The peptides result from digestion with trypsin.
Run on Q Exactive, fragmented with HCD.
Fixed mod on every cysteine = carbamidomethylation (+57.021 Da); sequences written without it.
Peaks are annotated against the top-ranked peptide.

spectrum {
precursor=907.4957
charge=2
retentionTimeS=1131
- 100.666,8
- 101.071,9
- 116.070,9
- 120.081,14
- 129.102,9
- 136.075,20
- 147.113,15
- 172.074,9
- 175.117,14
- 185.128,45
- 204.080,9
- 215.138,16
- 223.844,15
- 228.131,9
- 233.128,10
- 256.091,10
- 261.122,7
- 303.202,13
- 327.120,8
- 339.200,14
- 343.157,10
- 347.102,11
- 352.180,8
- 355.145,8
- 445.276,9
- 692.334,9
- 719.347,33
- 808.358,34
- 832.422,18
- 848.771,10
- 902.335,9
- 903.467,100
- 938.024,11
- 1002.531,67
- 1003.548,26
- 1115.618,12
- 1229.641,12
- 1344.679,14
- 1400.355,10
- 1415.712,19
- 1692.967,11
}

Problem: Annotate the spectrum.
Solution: y1+ +K 147.113 | y3+ +GV 303.202 | y5+ +AA 445.276 | y7+ +CN 719.347 | y8+ +L 832.422 | y9+ +A 903.467 | y10+ +V 1002.531 | y11+ +L 1115.618 | y12+ +N 1229.641 | y13+ +D 1344.679 | y14+ +A 1415.712 | b2+ +LA 185.128 | y1-H2O+ 129.102 | internal-IT 215.138 | internal-NL 228.131 | internal-DNL 343.157

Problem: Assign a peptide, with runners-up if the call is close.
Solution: LAITADNLVALCNAAGVK (99%)

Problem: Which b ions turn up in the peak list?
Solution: b2.